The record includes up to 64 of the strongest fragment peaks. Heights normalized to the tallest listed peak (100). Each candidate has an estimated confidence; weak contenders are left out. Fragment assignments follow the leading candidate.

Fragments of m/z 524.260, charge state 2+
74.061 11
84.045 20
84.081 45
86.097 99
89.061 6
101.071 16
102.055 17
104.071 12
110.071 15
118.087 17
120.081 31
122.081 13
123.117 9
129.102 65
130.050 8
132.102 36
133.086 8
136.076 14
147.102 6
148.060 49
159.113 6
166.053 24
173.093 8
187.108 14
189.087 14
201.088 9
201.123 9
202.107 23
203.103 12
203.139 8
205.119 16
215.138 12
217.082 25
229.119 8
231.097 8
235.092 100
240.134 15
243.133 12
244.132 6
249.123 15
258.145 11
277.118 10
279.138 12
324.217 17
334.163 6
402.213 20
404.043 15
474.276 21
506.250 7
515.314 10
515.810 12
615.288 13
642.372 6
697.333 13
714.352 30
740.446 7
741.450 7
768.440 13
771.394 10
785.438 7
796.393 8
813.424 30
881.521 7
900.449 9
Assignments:
ion	m/z
immonium E-H2O	84.045
immonium K-NH3	84.081
immonium E	102.055
y1-H2O	130.050
y1	148.060
y2-H2O	217.082
y2	235.092
b2-H2O	240.134
b2	258.145
y3	334.163
b5	615.288
b6-NH3	697.333
b6	714.352
b7-NH3	796.393
b7	813.424
b8	900.449
Match: KEWNGVVSE [0.99]
Theoretical neutral mass: 1046.5033 Da
Bond coverage: 5 of 8
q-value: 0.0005
Observed mass: 1046.505 Da

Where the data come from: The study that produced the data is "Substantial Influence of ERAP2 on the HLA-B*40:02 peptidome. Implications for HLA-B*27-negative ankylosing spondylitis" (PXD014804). The origin of the sample is Homo sapiens. The experiment did not involve protease digestion of the sample. MS/MS on Q Exactive, fragmentation by HCD.